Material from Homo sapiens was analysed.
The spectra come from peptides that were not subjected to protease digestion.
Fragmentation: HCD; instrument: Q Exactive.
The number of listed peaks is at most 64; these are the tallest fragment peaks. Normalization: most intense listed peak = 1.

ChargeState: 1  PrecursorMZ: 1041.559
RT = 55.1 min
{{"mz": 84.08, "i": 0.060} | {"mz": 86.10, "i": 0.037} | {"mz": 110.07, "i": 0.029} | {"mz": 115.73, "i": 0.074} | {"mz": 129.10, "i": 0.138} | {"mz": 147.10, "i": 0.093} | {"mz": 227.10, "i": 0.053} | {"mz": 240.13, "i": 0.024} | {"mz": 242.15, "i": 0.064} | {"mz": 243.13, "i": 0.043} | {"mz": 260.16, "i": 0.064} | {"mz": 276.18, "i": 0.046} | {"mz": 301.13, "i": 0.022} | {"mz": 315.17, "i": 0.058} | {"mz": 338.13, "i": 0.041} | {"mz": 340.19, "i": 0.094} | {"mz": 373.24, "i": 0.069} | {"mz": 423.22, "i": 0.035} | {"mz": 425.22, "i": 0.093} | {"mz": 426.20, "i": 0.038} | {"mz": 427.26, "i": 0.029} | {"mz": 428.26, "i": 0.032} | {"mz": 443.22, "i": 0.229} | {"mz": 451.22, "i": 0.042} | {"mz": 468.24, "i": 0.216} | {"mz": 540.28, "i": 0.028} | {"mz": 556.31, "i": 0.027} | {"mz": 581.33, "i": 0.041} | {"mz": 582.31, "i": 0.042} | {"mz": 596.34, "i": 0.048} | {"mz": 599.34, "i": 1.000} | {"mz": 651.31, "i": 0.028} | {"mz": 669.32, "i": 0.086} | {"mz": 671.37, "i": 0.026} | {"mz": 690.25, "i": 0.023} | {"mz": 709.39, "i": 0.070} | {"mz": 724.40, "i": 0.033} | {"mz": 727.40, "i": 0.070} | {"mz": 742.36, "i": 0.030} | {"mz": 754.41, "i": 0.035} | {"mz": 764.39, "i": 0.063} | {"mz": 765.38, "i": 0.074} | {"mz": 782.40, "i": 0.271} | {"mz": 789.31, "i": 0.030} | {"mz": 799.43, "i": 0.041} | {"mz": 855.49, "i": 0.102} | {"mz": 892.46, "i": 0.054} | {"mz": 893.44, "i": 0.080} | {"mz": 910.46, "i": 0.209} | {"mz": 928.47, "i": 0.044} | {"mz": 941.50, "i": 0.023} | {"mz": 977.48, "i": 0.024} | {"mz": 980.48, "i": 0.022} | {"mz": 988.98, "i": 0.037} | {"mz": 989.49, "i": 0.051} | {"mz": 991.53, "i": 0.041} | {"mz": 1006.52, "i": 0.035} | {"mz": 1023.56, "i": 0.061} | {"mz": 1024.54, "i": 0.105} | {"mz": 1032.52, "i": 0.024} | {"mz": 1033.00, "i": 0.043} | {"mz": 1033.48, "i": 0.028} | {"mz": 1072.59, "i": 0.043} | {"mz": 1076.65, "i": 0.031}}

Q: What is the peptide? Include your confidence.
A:
1. GEKQPELQI | high, 99%

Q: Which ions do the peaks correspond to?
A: 599.34 = y5 | 782.40 = b7 | 443.22 = b4 | 468.24 = int(QPEL) | 910.46 = b8 | 1024.54 = precursor-NH3 | 855.49 = y7 | 340.19 = int(PEL) | 425.22 = b4-H2O | 669.32 = b6 | 893.44 = b8-NH3 | 765.38 = b7-NH3 | 709.39 = y6-H2O | 727.40 = y6 | 373.24 = y3 | 242.15 = y2-H2O | 260.16 = y2 | 764.39 = b7-H2O | 84.08 = imm. K-NH3 | 315.17 = b3 | 892.46 = b8-H2O | 227.10 = int(PE) | 243.13 = int(EL) | 582.31 = y5-NH3 | 581.33 = y5-H2O | 426.20 = b4-NH3 | 86.10 = imm. L/I | 754.41 = a7 | 540.28 = b5 | 651.31 = b6-H2O

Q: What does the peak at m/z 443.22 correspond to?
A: The identity of the m/z 443.22 peak is b4: the first 4 residues (GEKQ), charge 1+.